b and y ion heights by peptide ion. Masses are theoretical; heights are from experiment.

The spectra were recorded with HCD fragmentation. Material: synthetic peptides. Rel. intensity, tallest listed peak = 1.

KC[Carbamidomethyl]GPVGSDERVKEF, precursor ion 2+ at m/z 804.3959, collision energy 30
[
166.086 = 0.030 [y(1)]
289.133 = 0.630 [b(2)]
295.129 = 0.020 [y(2)]
346.154 = 0.170 [b(3)]
423.224 = 0.140 [y(3)]
443.207 = 0.020 [b(4)]
522.292 = 0.050 [y(4)]
533.762 = 0.020 [y(9)^2]
542.276 = 0.170 [b(5)]
543.753 = 0.040 [b(10)^2]
593.288 = 0.080 [b(11)^2]
599.297 = 0.060 [b(6)]
631.822 = 0.200 [y(11)^2]
657.335 = 0.650 [b(12)^2]
660.333 = 0.270 [y(12)^2]
678.393 = 0.160 [y(5)]
686.329 = 0.050 [b(7)]
721.856 = 0.620 [b(13)^2]
740.348 = 1.000 [y(13)^2]
801.356 = 0.520 [b(8)]
807.436 = 0.840 [y(6)]
922.463 = 0.090 [y(7)]
930.399 = 0.040 [b(9)]
1009.495 = 0.140 [y(8)]
1066.516 = 0.580 [y(9)]
1086.500 = 0.040 [b(10)]
1165.585 = 0.090 [y(10)]
1185.568 = 0.080 [b(11)]
1262.638 = 0.220 [y(11)]
1319.659 = 0.490 [y(12)]
1479.690 = 0.020 [y(13)]
]

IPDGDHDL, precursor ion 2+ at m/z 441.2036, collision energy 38
[
132.102 = 0.170 [y(1)]
211.144 = 0.050 [b(2)]
247.129 = 0.160 [y(2)]
375.656 = 0.070 [b(7)^2]
384.188 = 0.710 [y(3)]
384.662 = 0.380 [y(7)^2]
556.236 = 0.470 [y(5)]
671.263 = 1.000 [y(6)]
750.305 = 0.110 [b(7)]
768.316 = 0.410 [y(7)]
]

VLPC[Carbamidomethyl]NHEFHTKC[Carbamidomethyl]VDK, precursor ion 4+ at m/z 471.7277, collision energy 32
[
147.113 = 0.220 [y(1)]
213.160 = 0.260 [b(2)]
262.140 = 0.170 [y(2)]
361.208 = 0.040 [y(3)]
375.694 = 0.030 [y(6)^2]
444.224 = 0.090 [y(7)^2]
517.758 = 0.110 [y(8)^2]
521.239 = 0.140 [y(4)]
525.566 = 0.050 [y(12)^3]
557.917 = 1.000 [y(13)^3]
567.761 = 0.030 [b(9)^2]
582.279 = 0.040 [y(9)^2]
595.612 = 0.020 [y(14)^3]
649.334 = 0.080 [y(5)]
650.809 = 0.100 [y(10)^2]
707.830 = 0.160 [y(11)^2]
750.381 = 0.180 [y(6)]
787.846 = 0.260 [y(12)^2]
836.372 = 0.030 [y(13)^2]
887.440 = 0.060 [y(7)]
1034.509 = 0.040 [y(8)]
1163.551 = 0.020 [y(9)]
]

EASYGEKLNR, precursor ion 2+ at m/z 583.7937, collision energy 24
[
440.238 = 0.200 [y(7)^2]
483.754 = 1.000 [y(8)^2]
519.272 = 0.400 [y(9)^2]
530.341 = 0.200 [y(4)]
716.405 = 0.600 [y(6)]
879.468 = 0.200 [y(7)]
966.500 = 0.400 [y(8)]
]

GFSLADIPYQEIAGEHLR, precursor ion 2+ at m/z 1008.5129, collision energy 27
[
175.119 = 0.060 [y(1)]
288.203 = 0.030 [y(2)]
292.129 = 0.050 [b(3)]
425.262 = 0.040 [y(3)]
476.250 = 0.030 [b(5)]
591.277 = 0.100 [b(6)]
656.836 = 0.110 [y(11)^2]
682.363 = 0.060 [y(6)]
704.361 = 0.140 [b(7)]
713.378 = 0.070 [y(12)^2]
795.447 = 0.060 [y(7)]
924.490 = 0.070 [y(8)]
964.477 = 0.050 [b(9)]
1052.548 = 0.040 [y(9)]
1215.612 = 0.050 [y(10)]
1312.664 = 1.000 [y(11)]
1425.749 = 0.040 [y(12)]
1540.775 = 0.100 [y(13)]
1611.812 = 0.050 [y(14)]
]

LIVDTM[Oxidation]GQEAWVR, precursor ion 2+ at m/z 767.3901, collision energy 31
[
175.119 = 0.423 [y(1)]
227.175 = 1.000 [b(2)]
274.187 = 0.197 [y(2)]
326.244 = 0.070 [b(3)]
441.271 = 0.056 [b(4)]
460.267 = 0.155 [y(3)]
496.735 = 0.028 [y(8)^2]
531.304 = 0.211 [y(4)]
547.258 = 0.113 [y(9)^2]
654.306 = 0.028 [y(11)^2]
660.346 = 0.155 [y(5)]
788.405 = 0.099 [y(6)]
845.426 = 0.591 [y(7)]
992.462 = 0.253 [y(8)]
1093.510 = 0.211 [y(9)]
1208.536 = 0.408 [y(10)]
1307.605 = 0.408 [y(11)]
]

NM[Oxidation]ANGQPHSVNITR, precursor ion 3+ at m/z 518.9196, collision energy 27
[
175.119 = 0.030 [y(1)]
262.086 = 0.310 [b(2)]
276.167 = 0.020 [y(2)]
333.123 = 0.050 [b(3)]
413.730 = 0.020 [y(7)^2]
433.682 = 0.020 [b(8)^2]
447.166 = 0.020 [b(4)]
462.257 = 0.250 [y(8)^2]
503.294 = 0.040 [y(4)]
526.286 = 0.020 [y(9)^2]
554.797 = 0.190 [y(10)^2]
602.362 = 0.030 [y(5)]
611.818 = 0.530 [y(11)^2]
640.296 = 0.030 [b(12)^2]
647.337 = 1.000 [y(12)^2]
689.394 = 0.100 [y(6)]
720.854 = 0.060 [y(13)^2]
826.453 = 0.030 [y(7)]
923.506 = 0.210 [y(8)]
]

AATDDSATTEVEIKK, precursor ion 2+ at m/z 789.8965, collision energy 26
[
143.081 = 0.160 [b(2)]
147.113 = 0.140 [y(1)]
244.129 = 0.120 [b(3)]
275.208 = 0.320 [y(2)]
359.156 = 0.070 [b(4)]
388.292 = 0.140 [y(3)]
474.183 = 0.190 [b(5)]
517.334 = 0.220 [y(4)]
561.215 = 0.050 [b(6)]
610.822 = 0.130 [y(11)^2]
616.403 = 0.080 [y(5)]
632.252 = 0.050 [b(7)]
668.336 = 0.250 [y(12)^2]
718.859 = 1.000 [y(13)^2]
754.378 = 0.260 [y(14)^2]
846.493 = 0.280 [y(7)]
947.541 = 0.520 [y(8)]
1018.578 = 0.320 [y(9)]
1062.459 = 0.050 [b(11)]
1105.610 = 0.370 [y(10)]
1220.637 = 0.190 [y(11)]
1304.585 = 0.060 [b(13)]
1335.664 = 0.190 [y(12)]
]

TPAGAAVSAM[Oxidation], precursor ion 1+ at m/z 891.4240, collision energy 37
[
166.053 = 0.874 [y(1)]
199.108 = 0.443 [b(2)]
237.090 = 0.506 [y(2)]
270.145 = 0.392 [b(3)]
324.122 = 0.316 [y(3)]
327.166 = 0.607 [b(4)]
398.203 = 1.000 [b(5)]
423.191 = 0.063 [y(4)]
469.241 = 1.000 [b(6)]
494.228 = 0.038 [y(5)]
568.309 = 0.127 [b(7)]
655.341 = 0.038 [b(8)]
726.378 = 0.051 [b(9)]
]

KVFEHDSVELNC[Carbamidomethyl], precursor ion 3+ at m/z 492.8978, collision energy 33
[
179.048 = 1.000 [y(1)]
228.171 = 0.040 [b(2)]
293.091 = 0.090 [y(2)]
378.687 = 0.100 [b(6)^2]
422.203 = 0.230 [b(7)^2]
471.738 = 0.150 [b(8)^2]
536.259 = 0.320 [b(9)^2]
592.801 = 0.070 [b(10)^2]
641.341 = 0.050 [b(5)]
756.367 = 0.050 [b(6)]
843.400 = 0.070 [b(7)]
942.468 = 0.080 [b(8)]
1071.510 = 0.140 [b(9)]
]

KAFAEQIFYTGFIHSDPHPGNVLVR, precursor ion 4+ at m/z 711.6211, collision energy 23
[
175.119 = 0.010 [y(1)]
377.732 = 0.080 [y(7)^2]
446.262 = 0.020 [y(8)^2]
494.788 = 1.000 [y(9)^2]
664.347 = 0.040 [y(12)^2]
675.346 = 0.010 [b(6)]
697.343 = 0.030 [b(18)^3]
702.353 = 0.020 [b(12)^2]
720.889 = 0.020 [y(13)^2]
754.457 = 0.250 [y(7)]
788.430 = 0.030 [b(7)]
822.934 = 0.040 [y(15)^2]
827.425 = 0.020 [b(14)^2]
873.458 = 0.030 [y(16)^2]
928.454 = 0.740 [b(16)^2]
935.499 = 0.020 [b(8)]
954.989 = 0.020 [y(17)^2]
1045.510 = 0.020 [b(18)^2]
]

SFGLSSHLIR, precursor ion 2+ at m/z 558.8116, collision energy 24
[
175.119 = 0.140 [y(1)]
235.108 = 0.320 [b(2)]
288.203 = 0.100 [y(2)]
292.129 = 0.510 [b(3)]
356.709 = 0.060 [y(6)^2]
401.287 = 0.080 [y(3)]
405.213 = 0.120 [b(4)]
413.251 = 0.130 [y(7)^2]
441.761 = 1.000 [y(8)^2]
492.245 = 0.040 [b(5)]
515.296 = 0.250 [y(9)^2]
538.346 = 0.120 [y(4)]
625.378 = 0.220 [y(5)]
712.410 = 0.680 [y(6)]
716.336 = 0.030 [b(7)]
825.494 = 0.070 [y(7)]
829.420 = 0.050 [b(8)]
882.516 = 0.580 [y(8)]
942.504 = 0.060 [b(9)]
]

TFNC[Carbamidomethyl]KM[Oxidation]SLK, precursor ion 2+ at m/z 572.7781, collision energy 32
[
147.113 = 0.370 [y(1)]
249.123 = 0.500 [b(2)]
260.197 = 0.100 [y(2)]
347.229 = 0.120 [y(3)]
363.166 = 0.080 [b(3)]
391.699 = 0.110 [y(6)^2]
443.183 = 0.030 [b(7)^2]
448.720 = 0.660 [y(7)^2]
494.264 = 0.180 [y(4)]
522.254 = 0.480 [y(8)^2]
523.197 = 0.070 [b(4)]
622.359 = 0.200 [y(5)]
651.292 = 0.040 [b(5)]
782.390 = 0.320 [y(6)]
798.327 = 0.040 [b(6)]
885.359 = 0.080 [b(7)]
896.433 = 1.000 [y(7)]
998.443 = 0.050 [b(8)]
1043.501 = 0.050 [y(8)]
]

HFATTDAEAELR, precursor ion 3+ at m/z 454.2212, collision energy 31
[
175.119 = 0.310 [y(1)]
244.645 = 0.030 [y(4)^2]
285.135 = 0.340 [b(2)]
288.203 = 0.750 [y(2)]
337.151 = 0.010 [b(6)^2]
356.172 = 0.110 [b(3)]
417.246 = 0.340 [y(3)]
457.219 = 0.140 [b(4)]
488.283 = 1.000 [y(4)]
558.267 = 0.060 [b(5)]
617.325 = 0.470 [y(5)]
673.294 = 0.520 [b(6)]
688.362 = 0.180 [y(6)]
744.331 = 0.160 [b(7)]
803.389 = 0.060 [y(7)]
873.374 = 0.040 [b(8)]
]